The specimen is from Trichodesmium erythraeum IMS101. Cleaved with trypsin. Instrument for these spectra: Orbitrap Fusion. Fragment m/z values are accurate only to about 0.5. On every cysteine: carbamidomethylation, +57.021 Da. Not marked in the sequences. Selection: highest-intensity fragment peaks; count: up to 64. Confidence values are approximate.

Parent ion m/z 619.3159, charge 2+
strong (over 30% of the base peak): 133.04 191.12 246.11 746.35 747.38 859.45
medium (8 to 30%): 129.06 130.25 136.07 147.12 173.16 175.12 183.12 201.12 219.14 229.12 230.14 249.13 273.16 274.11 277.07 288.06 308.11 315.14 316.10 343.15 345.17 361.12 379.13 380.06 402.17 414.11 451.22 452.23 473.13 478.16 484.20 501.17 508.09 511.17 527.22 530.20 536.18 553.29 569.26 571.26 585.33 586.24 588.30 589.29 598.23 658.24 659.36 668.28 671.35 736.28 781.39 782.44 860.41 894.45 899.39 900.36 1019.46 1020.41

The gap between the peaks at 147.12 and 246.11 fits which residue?
The distance between the peaks is 98.99, which fits the residue mass of valine (V), 99.07.

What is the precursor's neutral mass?
1236.617 Da, the result of (m/z minus 1.00728) times 2.

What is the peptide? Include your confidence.
AFCLSANEVVK (firm)

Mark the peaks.
129.06 y1-H2O, 147.12 y1, 191.12 a2, 201.12 b2-H2O, 219.14 b2, 229.12 y2-NH3, 246.11 y2, 345.17 y3, 361.12 b3-H2O, 379.13 b3, 380.06 b3 13C, 571.26 y5-NH3, 588.30 y5, 659.36 y6, 746.35 y7, 747.38 y7 13C, 859.45 y8, 860.41 y8 13C, 1019.46 y9

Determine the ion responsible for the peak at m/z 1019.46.
m/z 1019.46 is due to y9, that is, the last 9 residues (CLSANEVVK), charge 1+.

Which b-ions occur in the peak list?
b2 and b3.